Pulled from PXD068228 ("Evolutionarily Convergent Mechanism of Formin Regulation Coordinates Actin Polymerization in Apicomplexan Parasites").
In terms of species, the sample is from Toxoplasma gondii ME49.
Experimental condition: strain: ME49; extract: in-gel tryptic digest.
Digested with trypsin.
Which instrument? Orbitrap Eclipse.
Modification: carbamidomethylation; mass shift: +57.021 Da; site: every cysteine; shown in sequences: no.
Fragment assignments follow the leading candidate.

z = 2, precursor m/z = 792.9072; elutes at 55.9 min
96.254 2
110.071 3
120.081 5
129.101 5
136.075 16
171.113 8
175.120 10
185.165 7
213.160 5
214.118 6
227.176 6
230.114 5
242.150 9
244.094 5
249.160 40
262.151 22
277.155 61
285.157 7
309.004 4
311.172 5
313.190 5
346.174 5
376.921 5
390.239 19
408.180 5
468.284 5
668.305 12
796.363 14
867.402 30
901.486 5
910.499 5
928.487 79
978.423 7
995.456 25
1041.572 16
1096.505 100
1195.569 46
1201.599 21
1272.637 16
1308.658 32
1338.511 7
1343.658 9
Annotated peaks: {"imm. Y": 136.075, "y1": 175.120, "int LV-CO": 185.165, "int LV": 213.160, "int LL": 227.176, "int TQ": 230.114, "int QD": 244.094, "a2": 249.160, "y2": 262.151, "b2": 277.155, "b3": 390.239, "y5": 668.305, "y6": 796.363, "y7": 867.402, "y8-NH3": 978.423, "y8": 995.456, "y9": 1096.505, "y10": 1195.569, "y11": 1308.658}
Suggested sequence: YLLVTQAQYQDSR (secure)
Elemental formula: C70H109N19O23
Calculated mass: 1583.7944 Da
Precursor mass error: +3.5 ppm
Bond coverage: 9 of 12
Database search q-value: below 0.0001
Source protein: Clu domain-containing protein (TGME49_240380, S8F7I2)
Organism: Toxoplasma gondii